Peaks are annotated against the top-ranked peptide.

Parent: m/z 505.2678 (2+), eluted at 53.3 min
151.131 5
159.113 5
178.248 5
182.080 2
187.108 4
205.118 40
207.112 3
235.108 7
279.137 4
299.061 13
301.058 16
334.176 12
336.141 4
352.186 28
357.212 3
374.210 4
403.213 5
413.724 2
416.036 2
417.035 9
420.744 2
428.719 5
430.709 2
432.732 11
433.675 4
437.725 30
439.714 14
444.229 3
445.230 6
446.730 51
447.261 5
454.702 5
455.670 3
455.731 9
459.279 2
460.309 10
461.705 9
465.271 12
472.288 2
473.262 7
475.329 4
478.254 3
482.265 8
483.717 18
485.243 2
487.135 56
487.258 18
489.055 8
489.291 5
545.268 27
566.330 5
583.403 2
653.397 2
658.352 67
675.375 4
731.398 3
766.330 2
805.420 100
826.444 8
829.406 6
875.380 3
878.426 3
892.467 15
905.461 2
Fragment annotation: 205.118 y2+ +SV | 352.186 y3+ +F | 465.271 y4+ +L | 545.268 b5+ | 658.352 b6+ +L | 805.420 b7+ +F | 403.213 b7++ | 446.730 b8++ +S | 187.108 y2-H2O+ | 334.176 y3-H2O+ | 447.261 y4-H2O+ | 437.725 b8-H2O++ | 207.112 internal-FS-CO | 235.108 internal-FS
Peptide candidates:
#1 SRDSVLFSV (prob. 95%)
PTMs: none
Formula: C44H72N12O15
Monoisotopic mass: 1008.5240 Da
Mass error: -2.9 ppm
Explained intensity: 53%
Bond coverage: 4 of 8
Species: Homo sapiens
Residues whose order the peaks leave open: S1-V5

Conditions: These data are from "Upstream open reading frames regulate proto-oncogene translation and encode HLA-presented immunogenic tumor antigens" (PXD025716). Sampled organism(s): Homo sapiens. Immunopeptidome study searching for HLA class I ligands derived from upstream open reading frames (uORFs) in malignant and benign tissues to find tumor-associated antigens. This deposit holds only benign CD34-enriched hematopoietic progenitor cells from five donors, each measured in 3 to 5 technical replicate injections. Sample details: material: CD34-enriched hematopoietic progenitor cells from mobilized blood; clinical group: benign (no hematological malignancy); extract: HLA class I peptides (W6/32 immunoaffinity); method: nano-LC-MS/MS, Orbitrap Fusion Lumos, CID, positive. These peptides were analyzed without prior protease digestion. MS/MS fragmentation: CID.